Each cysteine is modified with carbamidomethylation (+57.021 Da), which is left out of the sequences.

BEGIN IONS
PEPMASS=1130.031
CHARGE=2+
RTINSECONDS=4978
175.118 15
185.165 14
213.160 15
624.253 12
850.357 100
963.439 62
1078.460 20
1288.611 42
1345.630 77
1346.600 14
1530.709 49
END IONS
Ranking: {"LVTDWNGQGPIDLPECSAMR": "90%"}
Mods: only the fixed ones
Molecular formula: C96H151N27O32S2
Theoretical neutral mass: 2258.0460 Da
Explained intensity: 97%
Stretches of unproven order: L1-V2, T3-N6, G7-Q8, P10-I11, P14-E15, C16-M19
Assigned peaks:
y1 175.118
a2 185.165
b2 213.160
y5 624.253
y7 850.357
y8 963.439
y9 1078.460
y11 1288.611
y12 1345.630
y14 1530.709

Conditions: The sample originates from Microbacterium sp. Conditions of this sample: strain: HG3. Digestion enzyme: trypsin. Acquisition was done on Q Exactive HF.